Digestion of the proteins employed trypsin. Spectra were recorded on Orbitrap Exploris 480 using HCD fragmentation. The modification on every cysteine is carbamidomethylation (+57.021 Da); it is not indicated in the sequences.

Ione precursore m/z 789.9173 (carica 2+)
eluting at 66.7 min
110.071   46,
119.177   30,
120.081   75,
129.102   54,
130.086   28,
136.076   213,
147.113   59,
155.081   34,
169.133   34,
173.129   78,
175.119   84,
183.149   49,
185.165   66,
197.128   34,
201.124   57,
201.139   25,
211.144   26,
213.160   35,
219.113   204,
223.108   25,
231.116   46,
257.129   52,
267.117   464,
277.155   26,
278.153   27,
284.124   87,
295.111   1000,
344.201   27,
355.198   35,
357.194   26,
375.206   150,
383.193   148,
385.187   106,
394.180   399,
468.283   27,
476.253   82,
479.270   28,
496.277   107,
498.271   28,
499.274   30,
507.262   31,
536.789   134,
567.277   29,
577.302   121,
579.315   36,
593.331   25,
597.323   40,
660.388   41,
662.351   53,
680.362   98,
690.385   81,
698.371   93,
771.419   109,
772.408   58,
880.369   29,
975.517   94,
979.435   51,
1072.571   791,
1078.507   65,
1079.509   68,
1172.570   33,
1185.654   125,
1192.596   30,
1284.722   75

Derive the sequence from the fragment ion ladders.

Precursor m/z 789.9173 at 2+ works out to 1577.820 Da neutral mass.

y fragments, read from the C-terminus, starting with one water and one proton (19.018):
y1 147.113: +128.095 = K
y2 278.153: +131.040 = M
y3 375.206: +97.053 = P
y4 476.253: +101.047 = T
y5 577.302: +101.049 = T
y6 690.385: +113.083 = L/I
y ion 975.517: +285.132 = a mass that would fit E + R, or V + W
y ion 1072.571: +97.054 = P
y ion 1185.654: +113.083 = L/I
y ion 1284.722: +99.068 = V
From the last y ion up to MH+: 294.11 = a mass that would fit F + M(+15.99), or M + Y

For the b series, read from the N-terminus and start from a proton (1.007):
b2 295.111: +294.104 = a mass that would fit F + M(+15.99), or M + Y
b3 394.180: +99.069 = V
b4 507.262: +113.082 = L/I

Together the steps give <gap 294.104>VLP<gap 285.132>LTTPMK, with each open stretch written as its mass. Each L may be isoleucine.

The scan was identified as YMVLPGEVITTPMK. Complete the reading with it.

Gap 294.104 -> YM (294.104)
Gap 285.132 -> GEV (285.132)
Peptide mass: 1577.820 Da (calculated).

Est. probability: 0.99
Annotation: y1-18 at 129.102 | y1-17 at 130.086 | Y immonium at 136.076 | y1 at 147.113 | internal-PG at 155.081 | internal-LP-28 at 183.149 | internal-VL-28 at 185.165 | internal-LP at 211.144 | internal-VL at 213.160 | internal-MV at 231.116 | a2 at 267.117 | y2 at 278.153 | internal-PGE at 284.124 | b2 at 295.111 | internal-MVL at 344.201 | y3-18 at 357.194 | y3 at 375.206 | internal-PGEV at 383.193 | b3 at 394.180 | y4 at 476.253 | a4 at 479.270 | internal-PGEVI at 496.277 | b4 at 507.262 | y10^2 at 536.789 | y5 at 577.302 | y11^2 at 593.331 | internal-PGEVIT at 597.323 | y6 at 690.385 | y9 at 975.517 | y10 at 1072.571 | y11 at 1185.654 | y12 at 1284.722